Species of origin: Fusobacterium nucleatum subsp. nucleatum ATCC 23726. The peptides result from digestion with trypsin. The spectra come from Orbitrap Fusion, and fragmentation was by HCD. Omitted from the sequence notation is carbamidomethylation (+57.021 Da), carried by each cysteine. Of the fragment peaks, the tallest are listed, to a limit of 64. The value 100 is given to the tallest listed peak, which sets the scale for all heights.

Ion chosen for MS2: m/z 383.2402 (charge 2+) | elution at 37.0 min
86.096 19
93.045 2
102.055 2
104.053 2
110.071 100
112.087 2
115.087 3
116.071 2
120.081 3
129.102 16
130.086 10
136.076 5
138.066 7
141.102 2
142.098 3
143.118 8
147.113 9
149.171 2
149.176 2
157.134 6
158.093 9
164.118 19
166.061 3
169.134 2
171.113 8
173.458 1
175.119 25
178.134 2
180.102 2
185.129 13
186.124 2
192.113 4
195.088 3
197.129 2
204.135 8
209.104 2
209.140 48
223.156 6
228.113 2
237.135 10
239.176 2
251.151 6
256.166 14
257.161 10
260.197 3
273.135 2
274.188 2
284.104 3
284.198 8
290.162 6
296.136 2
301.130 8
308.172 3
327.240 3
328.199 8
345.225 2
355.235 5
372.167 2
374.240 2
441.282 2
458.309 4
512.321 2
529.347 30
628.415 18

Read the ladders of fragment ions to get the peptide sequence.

Neutral mass 764.466 Da (precursor m/z 383.2402, 2+).

y series, C-terminal end first, starting from the mass of water plus a proton (19.018):
y1 175.119: +156.101 = R
y2 274.188: +99.069 = V
y3 345.225: +71.037 = A
y4 458.309: +113.084 = L/I
y5 529.347: +71.038 = A
y6 628.415: +99.068 = V
Between the last y ion and the whole peptide (MH+): 137.06 = H

b ladder, starting at 1.007 for a proton, read from the N-terminus:
b2 237.135: +236.128 = tentatively H + V, order unknown
b3 308.172: +71.037 = A

matched_peptide = HVALAVR; calculated_mass = 764.466 Da. The ladders do not distinguish L from I.

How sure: very high
Peaks accounted for:
mz,ion
86.10,imm(L/I)
110.07,imm(H)
112.09,imm(R-NH3)
143.12,internal-VA-CO
157.13,internal-AL-CO
158.09,y1-NH3
171.11,internal-VA
175.12,y1
185.13,internal-AL
209.14,a2
237.14,b2
256.17,internal-ALA
257.16,y2-NH3
274.19,y2
284.20,internal-VAL
290.16,b3-H2O
308.17,b3
328.20,y3-NH3
345.23,y3
355.24,internal-VALA
441.28,y4-NH3
458.31,y4
512.32,y5-NH3
529.35,y5
628.42,y6